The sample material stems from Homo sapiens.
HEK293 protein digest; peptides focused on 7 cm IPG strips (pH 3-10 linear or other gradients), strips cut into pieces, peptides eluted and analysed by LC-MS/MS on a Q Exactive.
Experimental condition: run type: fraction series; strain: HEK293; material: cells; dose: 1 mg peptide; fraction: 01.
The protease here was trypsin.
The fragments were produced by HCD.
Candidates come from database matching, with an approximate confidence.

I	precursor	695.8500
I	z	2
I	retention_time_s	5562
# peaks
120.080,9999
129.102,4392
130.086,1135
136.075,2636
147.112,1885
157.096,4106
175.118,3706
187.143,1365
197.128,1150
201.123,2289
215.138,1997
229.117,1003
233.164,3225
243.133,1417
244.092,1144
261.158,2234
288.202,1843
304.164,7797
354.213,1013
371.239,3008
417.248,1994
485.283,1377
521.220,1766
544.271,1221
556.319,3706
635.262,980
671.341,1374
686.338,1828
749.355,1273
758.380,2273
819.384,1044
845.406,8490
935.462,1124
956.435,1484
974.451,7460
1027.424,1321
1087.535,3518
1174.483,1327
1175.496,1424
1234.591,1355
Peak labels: 175.118 -> y1 +R, 371.239 -> y3 +PV, 485.283 -> y4 +N, 556.319 -> y5 +A, 671.341 -> y6 +D, 758.380 -> y7 +S, 845.406 -> y8 +S, 974.451 -> y9 +E, 1087.535 -> y10 +L, 544.271 -> y10++, 1234.591 -> y11 +F, 157.096 -> b1 +[Carbamyl]-L, 304.164 -> b2 +F, 417.248 -> b3 +L, 354.213 -> y3-NH3, 956.435 -> y9-H2O, 129.102 -> a1, 197.128 -> int PV, 215.138 -> int LE-CO, 233.164 -> int FL-CO, 243.133 -> int LE, 261.158 -> int FL, 120.080 -> imm F
Candidate sequences:
1. [Carbamyl]-LFLESSDANPVR, 99%
Modified residues: carbamylation on the N-terminus
Chemical formula: C60H95N17O21
Theoretical neutral mass: 1389.6888 Da
Precursor error: -2.4 ppm
Cleavages seen: 10 of 11
From protein: Midasin (MDN1, Q9NU22)
Residues: 126-137
Organism: Homo sapiens